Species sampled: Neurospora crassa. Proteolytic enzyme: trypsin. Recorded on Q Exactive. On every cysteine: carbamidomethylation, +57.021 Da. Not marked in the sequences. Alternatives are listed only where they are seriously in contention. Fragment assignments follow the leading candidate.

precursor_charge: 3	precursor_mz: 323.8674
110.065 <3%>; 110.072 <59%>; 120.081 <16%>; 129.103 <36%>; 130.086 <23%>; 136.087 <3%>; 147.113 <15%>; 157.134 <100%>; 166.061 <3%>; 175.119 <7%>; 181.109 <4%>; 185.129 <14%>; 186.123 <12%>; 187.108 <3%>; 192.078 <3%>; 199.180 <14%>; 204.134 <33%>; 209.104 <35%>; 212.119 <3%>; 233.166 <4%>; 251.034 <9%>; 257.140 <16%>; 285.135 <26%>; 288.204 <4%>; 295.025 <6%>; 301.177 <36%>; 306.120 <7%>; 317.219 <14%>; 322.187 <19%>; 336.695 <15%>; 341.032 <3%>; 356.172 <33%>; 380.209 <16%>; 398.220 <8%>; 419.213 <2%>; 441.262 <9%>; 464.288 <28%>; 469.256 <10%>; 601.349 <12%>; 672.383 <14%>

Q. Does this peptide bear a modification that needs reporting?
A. No modification to report.

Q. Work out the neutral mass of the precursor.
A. Applying (m/z − 1.00728) × 3 yields 968.580 Da.

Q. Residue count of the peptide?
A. A total of 9 residues.

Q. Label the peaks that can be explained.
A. 147.113 (y1) | 204.134 (y2) | 317.219 (y3) | 464.288 (y4) | 601.349 (y5) | 301.177 (y5²⁺) | 672.383 (y6) | 336.695 (y6²⁺) | 185.129 (b2) | 129.103 (y1-H2O) | 130.086 (y1-NH3) | 186.123 (y2-H2O) | 187.108 (y2-NH3) | 441.262 (y8-NH3²⁺) | 157.134 (a2) | 181.109 (int. AH-CO) | 209.104 (int. AH) | 257.140 (int. HF-CO) | 285.135 (int. HF) | 322.187 (int. LAH) | 356.172 (int. AHF) | 398.220 (int. HFL) | 469.256 (int. LAHF) | 110.072 (imm(H)) | 120.081 (imm(F))

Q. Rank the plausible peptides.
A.
- ALLAHFLGK [0.99]

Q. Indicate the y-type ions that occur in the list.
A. y1, y2, y3, y4, y5 and y6.

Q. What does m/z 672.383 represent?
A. At m/z 672.383: y6, corresponding to the last 6 residues (AHFLGK), charge 1+.